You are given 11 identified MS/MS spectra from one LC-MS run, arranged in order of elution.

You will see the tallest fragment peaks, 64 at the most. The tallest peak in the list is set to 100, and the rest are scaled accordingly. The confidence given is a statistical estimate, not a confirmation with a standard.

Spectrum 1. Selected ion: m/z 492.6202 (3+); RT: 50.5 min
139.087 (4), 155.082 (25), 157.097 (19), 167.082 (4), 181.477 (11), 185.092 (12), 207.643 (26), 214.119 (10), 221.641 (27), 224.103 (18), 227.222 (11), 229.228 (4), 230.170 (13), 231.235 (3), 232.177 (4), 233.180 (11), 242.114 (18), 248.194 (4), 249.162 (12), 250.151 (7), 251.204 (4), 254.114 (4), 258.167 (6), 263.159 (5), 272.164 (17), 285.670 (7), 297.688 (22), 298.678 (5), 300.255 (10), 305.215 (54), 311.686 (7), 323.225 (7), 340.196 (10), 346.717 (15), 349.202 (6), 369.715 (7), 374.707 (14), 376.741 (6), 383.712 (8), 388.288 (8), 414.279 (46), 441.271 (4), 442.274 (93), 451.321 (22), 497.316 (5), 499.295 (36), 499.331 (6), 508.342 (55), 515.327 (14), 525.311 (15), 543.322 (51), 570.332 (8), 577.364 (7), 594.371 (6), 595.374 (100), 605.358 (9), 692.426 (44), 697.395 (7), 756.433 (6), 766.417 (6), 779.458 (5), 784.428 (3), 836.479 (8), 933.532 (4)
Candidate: (tmtpro)-HTPGSPSGK(tmtpro), high
PTMs: a TMTpro tag on the N-terminus and a TMTpro tag on K9
Theoretical neutral mass: 1474.8389 Da
Organism: Mus musculus
Fragment matches: internal PG = 155.082, internal SP-CO = 157.097, internal SP-H2O = 167.082, internal SP = 185.092, b1(2+) = 221.641, internal PGS-H2O = 224.103, internal PGS = 242.114, b2-H2O(2+) = 263.159, b2(2+) = 272.164, intact tag = 305.215, b3-H2O(2+) = 311.686, b4-H2O(2+) = 340.196, y4(2+) = 346.717, b4(2+) = 349.202, b5-H2O(2+) = 383.712, a1 = 414.279, b1 = 442.274, y1 = 451.321, y2 = 508.342, a2 = 515.327, b2-H2O = 525.311, b2 = 543.322, y3-H2O = 577.364, y3 = 595.374, y4 = 692.426, b4 = 697.395, a5 = 756.433, b5-H2O = 766.417, y5 = 779.458, b5 = 784.428, y6 = 836.479, y7 = 933.532

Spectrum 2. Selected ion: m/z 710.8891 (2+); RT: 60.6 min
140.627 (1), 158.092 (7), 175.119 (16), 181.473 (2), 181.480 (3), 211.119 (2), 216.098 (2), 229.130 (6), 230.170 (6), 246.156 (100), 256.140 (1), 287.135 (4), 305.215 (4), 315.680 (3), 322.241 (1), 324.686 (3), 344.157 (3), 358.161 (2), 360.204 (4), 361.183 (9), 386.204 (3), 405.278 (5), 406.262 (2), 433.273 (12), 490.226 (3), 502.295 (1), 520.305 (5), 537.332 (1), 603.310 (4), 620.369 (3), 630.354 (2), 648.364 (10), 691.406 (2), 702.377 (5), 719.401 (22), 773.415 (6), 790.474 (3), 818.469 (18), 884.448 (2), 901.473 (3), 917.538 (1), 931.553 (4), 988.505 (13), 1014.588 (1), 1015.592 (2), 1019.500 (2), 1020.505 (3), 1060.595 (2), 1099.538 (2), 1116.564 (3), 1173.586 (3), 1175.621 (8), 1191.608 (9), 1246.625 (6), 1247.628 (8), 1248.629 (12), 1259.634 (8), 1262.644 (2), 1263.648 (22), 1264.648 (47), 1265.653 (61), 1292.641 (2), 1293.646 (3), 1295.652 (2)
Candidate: (tmtpro)-QSQAVIEDAR, high
PTMs: a TMTpro tag on the N-terminus
Theoretical neutral mass: 1419.7642 Da
Organism: Mus musculus
Fragment matches: y1-NH3 = 158.092, y1 = 175.119, internal SQ = 216.098, y2-NH3 = 229.130, y2 = 246.156, internal SQA = 287.135, intact tag = 305.215, y3-NH3 = 344.157, internal IED = 358.161, y3 = 361.183, internal SQAV = 386.204, a1 = 405.278, b1 = 433.273, y4 = 490.226, b2-H2O = 502.295, b2 = 520.305, y5 = 603.310, a3 = 620.369, b3-H2O = 630.354, b3 = 648.364, a4 = 691.406, y6 = 702.377, b4 = 719.401, y7 = 773.415, a5 = 790.474, b5 = 818.469, y8-NH3 = 884.448, y8 = 901.473, b6 = 931.553, y9 = 988.505, b7 = 1060.595, b8 = 1175.621

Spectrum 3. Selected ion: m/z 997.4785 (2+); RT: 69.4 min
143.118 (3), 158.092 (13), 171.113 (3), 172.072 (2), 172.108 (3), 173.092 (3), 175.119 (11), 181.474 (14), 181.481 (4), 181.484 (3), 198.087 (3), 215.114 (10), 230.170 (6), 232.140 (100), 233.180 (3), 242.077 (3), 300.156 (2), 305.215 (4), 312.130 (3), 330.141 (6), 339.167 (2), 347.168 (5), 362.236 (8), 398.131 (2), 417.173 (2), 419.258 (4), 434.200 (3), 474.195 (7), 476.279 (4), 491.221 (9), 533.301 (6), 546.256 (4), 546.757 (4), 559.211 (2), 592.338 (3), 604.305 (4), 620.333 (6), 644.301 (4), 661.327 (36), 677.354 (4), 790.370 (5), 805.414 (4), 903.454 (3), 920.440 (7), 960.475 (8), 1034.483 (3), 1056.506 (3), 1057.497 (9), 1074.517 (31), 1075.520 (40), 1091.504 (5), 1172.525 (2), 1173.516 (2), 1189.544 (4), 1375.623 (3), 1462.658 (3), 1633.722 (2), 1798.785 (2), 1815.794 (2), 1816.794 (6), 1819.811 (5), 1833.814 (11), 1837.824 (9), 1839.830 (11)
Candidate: (tmtpro)-GGGGSGQDNGLEGLGSDGR, high
PTMs: a TMTpro tag on the N-terminus
Theoretical neutral mass: 1992.9422 Da
Organism: Mus musculus
Fragment matches: internal GL-CO = 143.118, y1-NH3 = 158.092, internal GL = 171.113, internal NG = 172.072, y1 = 175.119, y2-NH3 = 215.114, y2 = 232.140, internal GLE = 300.156, intact tag = 305.215, y3-NH3 = 330.141, y3 = 347.168, b1 = 362.236, y4-NH3 = 417.173, b2 = 419.258, y4 = 434.200, y5-NH3 = 474.195, b3 = 476.279, y5 = 491.221, b4 = 533.301, a5 = 592.338, y6 = 604.305, b5 = 620.333, y7-NH3 = 644.301, y7 = 661.327, b6 = 677.354, y8 = 790.370, b7 = 805.414, y9 = 903.454, b8 = 920.440, y10 = 960.475, b9 = 1034.483, y11-H2O = 1056.506, y11-NH3 = 1057.497, y11 = 1074.517, y11 M+1 = 1075.520, b10 = 1091.504, y12-NH3 = 1172.525, y12 = 1189.544

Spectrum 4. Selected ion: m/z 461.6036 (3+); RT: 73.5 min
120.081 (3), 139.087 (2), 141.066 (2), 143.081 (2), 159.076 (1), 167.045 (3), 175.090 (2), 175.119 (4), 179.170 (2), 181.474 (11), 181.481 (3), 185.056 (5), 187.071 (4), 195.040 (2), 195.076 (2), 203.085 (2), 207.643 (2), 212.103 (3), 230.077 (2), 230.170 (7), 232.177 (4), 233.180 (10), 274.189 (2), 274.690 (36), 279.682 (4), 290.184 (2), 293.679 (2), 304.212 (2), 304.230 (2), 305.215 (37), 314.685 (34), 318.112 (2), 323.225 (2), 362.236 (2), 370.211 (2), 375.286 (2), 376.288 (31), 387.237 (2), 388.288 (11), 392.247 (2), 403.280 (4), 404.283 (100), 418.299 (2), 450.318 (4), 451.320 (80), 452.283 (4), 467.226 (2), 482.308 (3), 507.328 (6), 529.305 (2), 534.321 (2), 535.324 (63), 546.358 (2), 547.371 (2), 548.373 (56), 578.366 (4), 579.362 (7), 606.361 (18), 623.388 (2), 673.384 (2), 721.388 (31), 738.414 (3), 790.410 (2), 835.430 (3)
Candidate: (tmtpro)-VMADNPK(tmtpro), high
PTMs: a TMTpro tag on the N-terminus and a TMTpro tag on K7
Theoretical neutral mass: 1381.7885 Da
Organism: Mus musculus
Fragment matches: internal AD-CO = 159.076, internal MA-CO = 175.090, internal AD = 187.071, internal MA = 203.085, internal NP = 212.103, internal DN = 230.077, y2(2+) = 274.690, intact tag = 305.215, internal MAD = 318.112, a1 = 376.288, b1 = 404.283, y1 = 451.320, a2 = 507.328, b2 = 535.324, y2 = 548.373, a3 = 578.366, b3 = 606.361, b4 = 721.388, b5 = 835.430

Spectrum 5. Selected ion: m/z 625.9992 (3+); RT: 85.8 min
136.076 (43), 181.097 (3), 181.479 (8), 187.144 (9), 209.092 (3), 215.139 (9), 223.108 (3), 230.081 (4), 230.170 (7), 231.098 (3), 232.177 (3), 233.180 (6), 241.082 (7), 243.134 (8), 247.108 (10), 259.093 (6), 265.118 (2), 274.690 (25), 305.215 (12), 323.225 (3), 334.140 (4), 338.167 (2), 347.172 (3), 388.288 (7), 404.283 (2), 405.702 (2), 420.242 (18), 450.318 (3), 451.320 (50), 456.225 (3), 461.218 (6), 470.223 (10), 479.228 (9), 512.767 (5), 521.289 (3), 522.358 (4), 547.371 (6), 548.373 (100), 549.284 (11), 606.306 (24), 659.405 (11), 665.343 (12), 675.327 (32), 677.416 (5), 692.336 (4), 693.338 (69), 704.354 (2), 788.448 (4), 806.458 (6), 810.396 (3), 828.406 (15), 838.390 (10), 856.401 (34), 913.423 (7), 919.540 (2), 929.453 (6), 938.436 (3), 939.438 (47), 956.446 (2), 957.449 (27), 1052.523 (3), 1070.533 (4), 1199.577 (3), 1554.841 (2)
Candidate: (tmtpro)-DEGSYTLEEPK(tmtpro), high
PTMs: a TMTpro tag on the N-terminus and a TMTpro tag on K11
Theoretical neutral mass: 1874.9759 Da
Fragment matches: Y immonium = 136.076, internal TL-CO = 187.144, internal TL = 215.139, internal EE-CO = 231.098, internal EE-H2O = 241.082, internal LE = 243.134, internal YT-H2O = 247.108, internal EE = 259.093, internal YT = 265.118, y2(2+) = 274.690, intact tag = 305.215, b1 = 420.242, y1 = 451.320, a2 = 521.289, y2 = 548.373, b2 = 549.284, b3 = 606.306, y3-H2O = 659.405, a4 = 665.343, b4-H2O = 675.327, y3 = 677.416, b4 = 693.338, y4-H2O = 788.448, y4 = 806.458, a5 = 828.406, b5-H2O = 838.390, b5 = 856.401, y5 = 919.540, a6 = 929.453, b6-H2O = 939.438, b6 = 957.449, b7-H2O = 1052.523, b7 = 1070.533, b8 = 1199.577

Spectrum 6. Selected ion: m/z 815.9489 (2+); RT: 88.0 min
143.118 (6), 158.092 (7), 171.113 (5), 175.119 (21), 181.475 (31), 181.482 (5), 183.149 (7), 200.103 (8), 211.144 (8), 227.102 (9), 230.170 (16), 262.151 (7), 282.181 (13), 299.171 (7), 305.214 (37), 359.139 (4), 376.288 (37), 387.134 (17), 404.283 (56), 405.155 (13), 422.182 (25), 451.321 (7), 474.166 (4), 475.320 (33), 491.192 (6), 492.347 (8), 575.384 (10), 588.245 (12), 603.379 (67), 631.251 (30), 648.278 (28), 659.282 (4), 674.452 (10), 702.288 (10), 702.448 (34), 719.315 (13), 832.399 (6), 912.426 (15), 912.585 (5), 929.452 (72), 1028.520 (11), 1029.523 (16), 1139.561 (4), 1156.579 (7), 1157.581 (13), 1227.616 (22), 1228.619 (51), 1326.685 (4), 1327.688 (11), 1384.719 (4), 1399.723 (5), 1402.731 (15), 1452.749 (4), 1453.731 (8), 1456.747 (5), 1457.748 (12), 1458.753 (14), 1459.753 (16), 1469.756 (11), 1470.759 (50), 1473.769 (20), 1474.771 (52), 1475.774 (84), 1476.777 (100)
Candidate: (tmtpro)-VAQVPLAPEC(cam)SR, high
PTMs: a TMTpro tag on the N-terminus and carbamidomethylation on C10
Theoretical neutral mass: 1629.8833 Da
Organism: Mus musculus
Fragment matches: y1-NH3 = 158.092, y1 = 175.119, internal PL-CO = 183.149, internal AQ = 200.103, internal PL = 211.144, internal PE = 227.102, y2 = 262.151, internal PLA = 282.181, internal AQV = 299.171, intact tag = 305.214, a1 = 376.288, internal PEC(cam) = 387.134, b1 = 404.283, y3-NH3 = 405.155, y3 = 422.182, internal PEC(cam)S = 474.166, b2 = 475.320, a3 = 575.384, b3 = 603.379, y5-NH3 = 631.251, y5 = 648.278, a4 = 674.452, y6-NH3 = 702.288, b4 = 702.448, y6 = 719.315, y7 = 832.399, y8-NH3 = 912.426, b6 = 912.585, y8 = 929.452, y9 = 1028.520, y10-NH3 = 1139.561, y10 = 1156.579, y11 = 1227.616

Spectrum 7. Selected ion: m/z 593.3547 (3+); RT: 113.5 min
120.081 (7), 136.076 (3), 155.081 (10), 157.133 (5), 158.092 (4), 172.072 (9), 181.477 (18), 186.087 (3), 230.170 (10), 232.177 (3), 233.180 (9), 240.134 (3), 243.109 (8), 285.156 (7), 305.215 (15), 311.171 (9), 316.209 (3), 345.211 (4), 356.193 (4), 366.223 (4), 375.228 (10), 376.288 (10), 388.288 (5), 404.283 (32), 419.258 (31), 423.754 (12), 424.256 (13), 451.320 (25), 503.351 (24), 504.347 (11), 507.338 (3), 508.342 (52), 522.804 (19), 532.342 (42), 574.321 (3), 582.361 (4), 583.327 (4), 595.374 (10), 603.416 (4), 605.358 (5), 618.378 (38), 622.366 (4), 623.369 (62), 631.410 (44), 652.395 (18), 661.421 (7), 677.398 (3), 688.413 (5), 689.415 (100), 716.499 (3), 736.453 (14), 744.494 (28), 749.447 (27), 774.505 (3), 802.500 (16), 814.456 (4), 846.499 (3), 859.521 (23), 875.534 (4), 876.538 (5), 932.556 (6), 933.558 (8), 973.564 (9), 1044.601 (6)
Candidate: (tmtpro)-NIVLMGPPGSGK(tmtpro), high
PTMs: a TMTpro tag on the N-terminus and a TMTpro tag on K12
Theoretical neutral mass: 1777.0417 Da
Organism: Mus musculus
Fragment matches: intact tag = 305.215, y5-H2O(2+) = 366.223, y5(2+) = 375.228, b1 = 419.258, y6(2+) = 423.754, y1 = 451.320, a2 = 504.347, y2 = 508.342, b2 = 532.342, y9(2+) = 574.321, y3 = 595.374, a3 = 603.416, b3 = 631.410, y4 = 652.395, a4 = 716.499, b4 = 744.494, y5 = 749.447, y6 = 846.499, b5 = 875.534, b6 = 932.556
Apparently also in the isolation window: (tmtpro)-VVDALGNAIDGK(tmtpro) (3+, m/z 594.02): b2 = 503.351, b3 = 618.378, y3 = 623.369, b4 = 689.415, y4 = 736.453, b5 = 802.500, b6 = 859.521, b7 = 973.564, b8 = 1044.601

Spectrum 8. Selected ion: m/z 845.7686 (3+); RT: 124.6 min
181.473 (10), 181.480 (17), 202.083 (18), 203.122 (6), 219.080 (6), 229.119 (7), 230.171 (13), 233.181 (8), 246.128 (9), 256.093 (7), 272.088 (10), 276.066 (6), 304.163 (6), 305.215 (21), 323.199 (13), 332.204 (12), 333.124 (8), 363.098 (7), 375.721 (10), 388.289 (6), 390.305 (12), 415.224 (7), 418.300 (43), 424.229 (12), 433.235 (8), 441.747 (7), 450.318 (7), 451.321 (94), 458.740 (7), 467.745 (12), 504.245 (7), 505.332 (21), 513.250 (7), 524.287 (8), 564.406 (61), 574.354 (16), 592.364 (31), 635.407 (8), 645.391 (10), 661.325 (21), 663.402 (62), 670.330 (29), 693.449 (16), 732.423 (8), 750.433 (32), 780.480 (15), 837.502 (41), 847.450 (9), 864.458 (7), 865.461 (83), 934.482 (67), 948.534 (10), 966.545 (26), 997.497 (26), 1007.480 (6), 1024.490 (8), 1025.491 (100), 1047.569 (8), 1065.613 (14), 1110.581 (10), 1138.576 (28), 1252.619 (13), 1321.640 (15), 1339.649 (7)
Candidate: (tmtpro)-ISSASDC(cam)INSMVEGSELK(tmtpro), high
PTMs: a TMTpro tag on the N-terminus, carbamidomethylation on C7 and a TMTpro tag on K18
Theoretical neutral mass: 2534.2853 Da
Fragment matches: internal NS = 202.083, internal SM = 219.080, internal VE = 229.119, internal DC(cam) = 276.066, intact tag = 305.215, internal NSM = 333.124, internal SDC(cam) = 363.098, a1 = 390.305, b1 = 418.300, y1 = 451.321, b2 = 505.332, y2 = 564.406, b3-H2O = 574.354, b3 = 592.364, a4 = 635.407, b4-H2O = 645.391, b4 = 663.402, y3 = 693.449, b5-H2O = 732.423, b5 = 750.433, y4 = 780.480, y5 = 837.502, b6-H2O = 847.450, b6 = 865.461, y6-H2O = 948.534, y6 = 966.545, a7 = 997.497, b7-H2O = 1007.480, b7 = 1025.491, y7 = 1065.613, a8 = 1110.581, b8 = 1138.576, b9 = 1252.619, b10-H2O = 1321.640, b10 = 1339.649

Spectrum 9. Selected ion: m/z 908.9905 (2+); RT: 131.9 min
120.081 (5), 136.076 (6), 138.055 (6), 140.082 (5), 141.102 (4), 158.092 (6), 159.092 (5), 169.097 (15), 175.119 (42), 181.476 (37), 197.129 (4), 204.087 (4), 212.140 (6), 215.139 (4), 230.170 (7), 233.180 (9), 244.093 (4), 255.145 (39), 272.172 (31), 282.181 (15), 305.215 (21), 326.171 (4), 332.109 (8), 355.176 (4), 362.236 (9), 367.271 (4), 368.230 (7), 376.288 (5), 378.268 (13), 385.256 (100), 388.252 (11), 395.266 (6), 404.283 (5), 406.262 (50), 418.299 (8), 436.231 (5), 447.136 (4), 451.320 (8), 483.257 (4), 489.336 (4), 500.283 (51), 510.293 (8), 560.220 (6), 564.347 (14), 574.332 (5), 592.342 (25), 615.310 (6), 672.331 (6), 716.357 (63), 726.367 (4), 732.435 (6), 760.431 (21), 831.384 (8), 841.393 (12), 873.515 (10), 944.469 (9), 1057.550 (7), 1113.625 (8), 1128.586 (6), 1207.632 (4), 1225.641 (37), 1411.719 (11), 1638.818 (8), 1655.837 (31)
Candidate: (tmtpro)-TWPAIIDTDDLPR, high
PTMs: a TMTpro tag on the N-terminus
Theoretical neutral mass: 1815.9692 Da
Organism: Mus musculus
Fragment matches: internal PA-CO = 141.102, y1-NH3 = 158.092, W immonium = 159.092, internal PA = 169.097, y1 = 175.119, y2-NH3 = 255.145, y2 = 272.172, internal PAI = 282.181, intact tag = 305.215, internal DLP = 326.171, internal DTD = 332.109, internal WPA = 355.176, y3-NH3 = 368.230, a1 = 378.268, y3 = 385.256, internal PAII = 395.266, b1 = 406.262, internal DTDD = 447.136, y4-NH3 = 483.257, y4 = 500.283, internal PAIID = 510.293, a2 = 564.347, b2-H2O = 574.332, b2 = 592.342, y5 = 615.310, y6 = 716.357, a4 = 732.435, b4 = 760.431, y7 = 831.384, b5 = 873.515, y8 = 944.469, y9 = 1057.550, y10 = 1128.586, y11-H2O = 1207.632, y11 = 1225.641, y12 = 1411.719

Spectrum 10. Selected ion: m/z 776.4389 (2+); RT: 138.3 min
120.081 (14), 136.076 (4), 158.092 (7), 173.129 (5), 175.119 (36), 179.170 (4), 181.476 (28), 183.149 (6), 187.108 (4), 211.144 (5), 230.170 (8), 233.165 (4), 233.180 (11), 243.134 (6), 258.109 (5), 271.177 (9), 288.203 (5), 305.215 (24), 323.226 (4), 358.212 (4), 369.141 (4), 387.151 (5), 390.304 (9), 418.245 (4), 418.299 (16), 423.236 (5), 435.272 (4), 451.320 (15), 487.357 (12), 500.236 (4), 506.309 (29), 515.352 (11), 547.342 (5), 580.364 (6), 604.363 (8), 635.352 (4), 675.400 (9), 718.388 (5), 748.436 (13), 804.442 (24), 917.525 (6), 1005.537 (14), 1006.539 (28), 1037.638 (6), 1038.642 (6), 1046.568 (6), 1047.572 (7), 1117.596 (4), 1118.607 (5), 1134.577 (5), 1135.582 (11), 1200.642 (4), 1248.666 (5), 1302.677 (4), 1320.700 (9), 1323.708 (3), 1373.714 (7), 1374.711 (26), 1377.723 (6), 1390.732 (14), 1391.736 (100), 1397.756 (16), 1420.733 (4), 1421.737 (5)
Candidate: (tmtpro)-LEGAEIEAFLR, high
PTMs: a TMTpro tag on the N-terminus
Theoretical neutral mass: 1550.8629 Da
Organism: Mus musculus
Fragment matches: F immonium = 120.081, y1-NH3 = 158.092, y1 = 175.119, internal EGA = 258.109, y2-NH3 = 271.177, y2 = 288.203, intact tag = 305.215, internal EGAE = 387.151, a1 = 390.304, y3-NH3 = 418.245, b1 = 418.299, y3 = 435.272, y4 = 506.309, b2 = 547.342, b3 = 604.363, y5 = 635.352, b4 = 675.400, y6 = 748.436, b5 = 804.442, b6 = 917.525, y9 = 1005.537, b7 = 1046.568, b7 M+1 = 1047.572, b8 = 1117.596, b8 M+1 = 1118.607, y10 = 1134.577

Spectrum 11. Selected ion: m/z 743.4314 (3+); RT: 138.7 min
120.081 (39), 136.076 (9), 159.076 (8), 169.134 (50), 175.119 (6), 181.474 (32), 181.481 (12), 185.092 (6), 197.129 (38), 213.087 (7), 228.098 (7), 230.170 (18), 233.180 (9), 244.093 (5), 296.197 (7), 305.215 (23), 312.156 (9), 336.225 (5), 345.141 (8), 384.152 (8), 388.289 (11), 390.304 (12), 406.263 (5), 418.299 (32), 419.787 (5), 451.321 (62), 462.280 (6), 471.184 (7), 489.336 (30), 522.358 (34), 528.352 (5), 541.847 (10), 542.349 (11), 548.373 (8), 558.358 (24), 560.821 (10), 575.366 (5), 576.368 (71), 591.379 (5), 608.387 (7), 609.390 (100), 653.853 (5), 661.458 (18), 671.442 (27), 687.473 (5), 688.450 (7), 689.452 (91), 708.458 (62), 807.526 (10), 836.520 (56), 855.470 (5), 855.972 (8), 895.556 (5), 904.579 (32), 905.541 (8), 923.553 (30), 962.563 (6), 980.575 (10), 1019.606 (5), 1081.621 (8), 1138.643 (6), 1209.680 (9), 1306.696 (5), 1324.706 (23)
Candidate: (tmtpro)-LASIFSGTGADPVVSAK(tmtpro), high
PTMs: a TMTpro tag on the N-terminus and a TMTpro tag on K17
Theoretical neutral mass: 2227.2709 Da
Fragment matches: F immonium = 120.081, internal AS = 159.076, internal PV-CO = 169.134, internal DP-CO = 185.092, internal PV = 197.129, internal DP = 213.087, internal GAD = 244.093, internal PVV = 296.197, intact tag = 305.215, internal DPV = 312.156, internal TGAD = 345.141, a1 = 390.304, b1 = 418.299, y1 = 451.321, b2 = 489.336, y2 = 522.358, a3 = 548.373, b3-H2O = 558.358, b3 = 576.368, y3-H2O = 591.379, y3 = 609.390, a4 = 661.458, b4-H2O = 671.442, b4 = 689.452, y4 = 708.458, y5 = 807.526, b5 = 836.520, a6 = 895.556, y6 = 904.579, b6-H2O = 905.541, b6 = 923.553, b7-H2O = 962.563, b7 = 980.575, y7 = 1019.606, b8 = 1081.621, b9 = 1138.643, b10 = 1209.680, b11-H2O = 1306.696, b11 = 1324.706

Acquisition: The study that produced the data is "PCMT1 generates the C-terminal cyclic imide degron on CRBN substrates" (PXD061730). The study covers Homo sapiens and Mus musculus. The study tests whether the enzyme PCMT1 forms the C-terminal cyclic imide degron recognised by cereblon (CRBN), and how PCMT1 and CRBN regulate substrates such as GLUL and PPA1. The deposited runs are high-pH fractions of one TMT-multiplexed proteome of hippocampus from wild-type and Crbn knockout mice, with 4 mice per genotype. Sample conditions: run type: fraction series; material: hippocampus; tmt channels: wild type and Crbn knockout mice (4 each); fraction: 7. Cleaved with trypsin. Run on Orbitrap Eclipse, fragmented with HCD.